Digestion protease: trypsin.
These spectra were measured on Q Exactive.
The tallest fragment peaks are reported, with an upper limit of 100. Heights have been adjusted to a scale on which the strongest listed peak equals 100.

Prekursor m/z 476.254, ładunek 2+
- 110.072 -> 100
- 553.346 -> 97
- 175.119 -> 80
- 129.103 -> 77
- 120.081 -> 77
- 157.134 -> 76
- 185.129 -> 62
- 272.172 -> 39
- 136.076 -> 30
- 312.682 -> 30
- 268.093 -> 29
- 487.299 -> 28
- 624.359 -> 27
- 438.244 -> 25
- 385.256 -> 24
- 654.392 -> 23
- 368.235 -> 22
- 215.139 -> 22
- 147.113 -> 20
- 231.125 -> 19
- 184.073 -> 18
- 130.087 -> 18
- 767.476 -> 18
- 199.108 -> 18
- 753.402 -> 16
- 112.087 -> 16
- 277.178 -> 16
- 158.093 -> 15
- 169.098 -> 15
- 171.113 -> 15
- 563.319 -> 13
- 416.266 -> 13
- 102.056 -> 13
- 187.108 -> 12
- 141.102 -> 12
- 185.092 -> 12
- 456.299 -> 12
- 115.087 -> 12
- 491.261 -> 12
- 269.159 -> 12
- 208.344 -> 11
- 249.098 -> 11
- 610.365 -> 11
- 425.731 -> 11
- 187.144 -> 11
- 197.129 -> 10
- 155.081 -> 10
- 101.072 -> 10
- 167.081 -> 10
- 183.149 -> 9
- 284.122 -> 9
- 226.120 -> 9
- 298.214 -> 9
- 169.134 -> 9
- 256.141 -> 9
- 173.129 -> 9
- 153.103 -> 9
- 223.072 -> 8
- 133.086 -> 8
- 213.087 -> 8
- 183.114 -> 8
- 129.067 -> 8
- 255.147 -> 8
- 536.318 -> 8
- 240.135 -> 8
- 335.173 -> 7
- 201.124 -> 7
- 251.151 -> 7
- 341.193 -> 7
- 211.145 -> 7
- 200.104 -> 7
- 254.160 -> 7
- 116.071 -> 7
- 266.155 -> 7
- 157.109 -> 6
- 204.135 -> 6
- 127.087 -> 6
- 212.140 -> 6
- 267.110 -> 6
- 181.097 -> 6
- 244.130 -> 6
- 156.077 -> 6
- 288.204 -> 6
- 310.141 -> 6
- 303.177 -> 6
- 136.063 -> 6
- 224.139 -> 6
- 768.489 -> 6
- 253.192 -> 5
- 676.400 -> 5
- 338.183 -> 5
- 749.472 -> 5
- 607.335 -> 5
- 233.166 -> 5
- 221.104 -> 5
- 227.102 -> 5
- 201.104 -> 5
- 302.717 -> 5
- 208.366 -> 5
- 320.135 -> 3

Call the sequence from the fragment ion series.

The precursor, m/z 476.254 with charge state 2+, has neutral mass 950.493 Da.

Stepping through the y ions from the C-terminus, beginning from water plus a proton (19.018):
y1 175.119: +156.101 = R
y2 303.177: +128.058 = Q
y3 416.266: +113.089 = L/I
y4 487.299: +71.033 = A
y5 624.359: +137.060 = H
y6 753.402: +129.043 = E
Remainder from the last y ion to MH+: 198.10 = possibly P + T (order not shown)

Partial sequence: (198.10 Da)EHALQR. Each L may be isoleucine.

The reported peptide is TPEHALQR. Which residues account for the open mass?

198.10 Da is TP, whose residues add up to 198.100.
Calculated mass 950.493 Da; observed 950.493 Da.

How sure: 0.99
Annotation: imm Q (101.072), imm E (102.056), imm H (110.072), imm R-NH3 (112.087), y1-H2O (157.109), y1-NH3 (158.093), a2 (171.113), y1 (175.119), b2-H2O (181.097), b2 (199.108), y2 (303.177), b3-H2O (310.141), y5++ (312.682), y3 (416.266), y7++ (425.731), y4 (487.299), y5-NH3 (607.335), y5 (624.359), y6 (753.402)